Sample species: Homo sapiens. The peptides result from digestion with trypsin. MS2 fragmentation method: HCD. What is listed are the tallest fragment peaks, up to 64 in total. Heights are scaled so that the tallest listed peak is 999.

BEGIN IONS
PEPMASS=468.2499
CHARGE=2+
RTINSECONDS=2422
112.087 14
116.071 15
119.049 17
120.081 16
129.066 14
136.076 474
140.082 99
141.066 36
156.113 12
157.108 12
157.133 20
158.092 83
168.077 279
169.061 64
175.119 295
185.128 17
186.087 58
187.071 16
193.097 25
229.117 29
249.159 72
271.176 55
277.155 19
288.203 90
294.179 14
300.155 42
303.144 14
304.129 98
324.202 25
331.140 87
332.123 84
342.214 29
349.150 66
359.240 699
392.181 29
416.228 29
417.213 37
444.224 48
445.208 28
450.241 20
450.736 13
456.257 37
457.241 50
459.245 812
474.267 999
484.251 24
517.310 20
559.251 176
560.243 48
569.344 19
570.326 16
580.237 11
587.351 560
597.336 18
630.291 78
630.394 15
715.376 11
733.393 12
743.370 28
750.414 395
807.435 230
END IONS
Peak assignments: 175.119 is y_1, 288.203 is y_2, 359.240 is y_3, 474.267 is y_4, 587.351 is y_5, 294.179 is y_5^2, 750.414 is y_6, 807.435 is y_7, 186.087 is b_2, 349.150 is b_3, 157.108 is y_1-H2O, 271.176 is y_2-NH3, 342.214 is y_3-NH3, 456.257 is y_4-H2O, 457.241 is y_4-NH3, 569.344 is y_5-H2O, 570.326 is y_5-NH3, 733.393 is y_6-NH3, 168.077 is b_2-H2O, 169.061 is b_2-NH3, 331.140 is b_3-H2O, 332.123 is b_3-NH3, 444.224 is b_4-H2O, 445.208 is b_4-NH3, 559.251 is b_5-H2O, 630.291 is b_6-H2O, 743.370 is b_7-H2O, 158.092 is a_2, 459.245 is precursor-H2O^2, 157.133 is AL-CO internal, 185.128 is AL internal, 187.071 is DA internal, 229.117 is LD internal, 249.159 is YL-CO internal, 277.155 is YL internal, 300.155 is LDA internal, 392.181 is YLD internal, 112.087 is imm. R-NH3, 136.076 is imm. Y
Possible sequences:
- QGYLDALR, probability 99%
Modifications: none
Molecular formula: C41H66N12O13
Monoisotopic mass: 934.4872 Da
Matched intensity: 91%
Bonds covered: 7 of 7
Source protein: Patatin-like phospholipase domain-containing protein 5 (PNPLA5, Q7Z6Z6)
Protein positions: 242-249
Taxon: Homo sapiens
Observed mass: 934.485 Da
Order not shown by the fragments: none